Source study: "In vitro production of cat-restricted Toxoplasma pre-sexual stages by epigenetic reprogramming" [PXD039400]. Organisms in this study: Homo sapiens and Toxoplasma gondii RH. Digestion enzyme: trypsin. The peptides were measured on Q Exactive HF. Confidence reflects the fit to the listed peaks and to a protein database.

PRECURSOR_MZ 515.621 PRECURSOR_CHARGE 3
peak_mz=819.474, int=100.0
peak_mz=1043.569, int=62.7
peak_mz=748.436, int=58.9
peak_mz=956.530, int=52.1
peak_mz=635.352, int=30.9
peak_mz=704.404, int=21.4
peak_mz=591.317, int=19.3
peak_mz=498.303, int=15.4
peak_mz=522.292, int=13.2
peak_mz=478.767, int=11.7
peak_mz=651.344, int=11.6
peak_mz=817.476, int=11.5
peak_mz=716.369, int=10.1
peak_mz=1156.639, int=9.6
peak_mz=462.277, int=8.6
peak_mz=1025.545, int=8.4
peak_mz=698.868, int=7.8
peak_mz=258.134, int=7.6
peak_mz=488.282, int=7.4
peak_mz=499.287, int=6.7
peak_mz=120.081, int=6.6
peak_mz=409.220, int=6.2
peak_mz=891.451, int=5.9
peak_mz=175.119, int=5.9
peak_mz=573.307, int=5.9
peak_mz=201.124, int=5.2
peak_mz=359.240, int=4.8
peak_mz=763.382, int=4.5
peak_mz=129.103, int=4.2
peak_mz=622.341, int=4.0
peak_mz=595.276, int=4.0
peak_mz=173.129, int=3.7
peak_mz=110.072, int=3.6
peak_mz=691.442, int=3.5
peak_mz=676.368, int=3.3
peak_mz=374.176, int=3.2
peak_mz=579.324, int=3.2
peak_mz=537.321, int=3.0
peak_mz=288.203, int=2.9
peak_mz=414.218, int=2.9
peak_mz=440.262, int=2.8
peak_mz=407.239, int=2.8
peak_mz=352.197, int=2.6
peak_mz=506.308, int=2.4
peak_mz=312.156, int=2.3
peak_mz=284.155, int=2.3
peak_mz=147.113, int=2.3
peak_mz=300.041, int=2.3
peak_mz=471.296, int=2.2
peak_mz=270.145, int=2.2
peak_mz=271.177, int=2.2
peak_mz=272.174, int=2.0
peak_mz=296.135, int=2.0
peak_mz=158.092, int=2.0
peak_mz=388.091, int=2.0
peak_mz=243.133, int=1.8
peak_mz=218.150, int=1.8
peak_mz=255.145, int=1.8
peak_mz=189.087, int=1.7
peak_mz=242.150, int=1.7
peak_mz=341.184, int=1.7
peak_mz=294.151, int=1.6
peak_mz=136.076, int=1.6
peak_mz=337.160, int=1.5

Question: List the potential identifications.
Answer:
#1 LSTSLSHALFEALR | 0.99

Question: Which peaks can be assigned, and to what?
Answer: 819.474 is y7 | 1043.569 is y9 | 748.436 is y6 | 956.530 is y8 | 635.352 is y5 | 522.292 is y9++ | 478.767 is y8++ | 1156.639 is y10 | 1025.545 is y9-H2O | 488.282 is y4 | 120.081 is imm. F | 409.220 is LSHA internal | 175.119 is y1 | 201.124 is b2 | 359.240 is y3 | 622.341 is y11++ | 173.129 is a2 | 110.072 is imm. H | 288.203 is y2 | 271.177 is y2-NH3 | 296.135 is SHA internal | 158.092 is y1-NH3 | 189.087 is ST internal

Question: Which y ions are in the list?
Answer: y1, y2, y3, y4, y5, y6, y7, y8, y9, y10 and y11.

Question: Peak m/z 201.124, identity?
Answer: The ion observed at m/z 201.124 is b2. It represents the first 2 residues (LS), charge 1+.